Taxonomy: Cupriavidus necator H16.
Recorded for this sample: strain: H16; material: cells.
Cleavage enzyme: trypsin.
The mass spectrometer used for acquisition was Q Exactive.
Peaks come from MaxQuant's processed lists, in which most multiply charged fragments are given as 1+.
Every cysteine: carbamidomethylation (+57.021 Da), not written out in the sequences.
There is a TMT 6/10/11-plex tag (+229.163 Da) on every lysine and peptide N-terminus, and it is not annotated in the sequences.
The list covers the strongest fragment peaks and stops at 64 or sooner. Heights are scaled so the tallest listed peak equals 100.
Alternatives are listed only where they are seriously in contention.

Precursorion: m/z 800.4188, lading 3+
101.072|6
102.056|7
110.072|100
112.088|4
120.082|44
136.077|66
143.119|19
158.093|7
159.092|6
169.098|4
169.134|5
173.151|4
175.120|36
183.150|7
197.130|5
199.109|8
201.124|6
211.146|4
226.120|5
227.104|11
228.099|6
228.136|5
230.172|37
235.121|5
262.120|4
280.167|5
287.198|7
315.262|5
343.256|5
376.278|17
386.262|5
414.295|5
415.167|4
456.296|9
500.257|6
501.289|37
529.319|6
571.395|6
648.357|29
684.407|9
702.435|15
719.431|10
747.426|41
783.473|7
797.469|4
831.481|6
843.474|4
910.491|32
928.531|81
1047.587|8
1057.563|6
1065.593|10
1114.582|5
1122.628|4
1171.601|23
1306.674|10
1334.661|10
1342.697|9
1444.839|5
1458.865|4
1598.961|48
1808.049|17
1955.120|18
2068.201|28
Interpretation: GVDFVYFGGYHPEMGLLLR [almost certain, 99%]
Mods: only the fixed ones; Chemical formula: C111[13C]4H168N25[15N]O28S; Calculated monoisotopic mass: 2398.2347 Da; Precursor error: -0.0 ppm; Backbone bonds with an ion: 14 of 18; From protein: ABC-type transporter, periplasmic component: HAAT family (livK1, Q0K8G3); Location: 218-236; Species: Cupriavidus necator; Precursor neutral mass: 2398.235 Da; Specificity: one end was not made by the enzyme
Identified fragments:
102.056  immonium E
110.072  immonium H
112.088  immonium R-NH3
120.082  immonium F
136.077  immonium Y
158.093  y1-NH3
175.120  y1
199.109  int(PE-CO)
227.104  int(PE)
230.172  intact tag
235.121  int(HP)
262.120  int(FGG)
386.262  b2
415.167  int(PEMG)
501.289  b3
571.395  y5
648.357  b4
702.435  y6
719.431  a5
747.426  b5
831.481  y7
910.491  b6
928.531  y8
1047.587  y9-H2O
1057.563  b7
1065.593  y9
1114.582  b8
1171.601  b9
1306.674  a10
1334.661  b10
1342.697  y12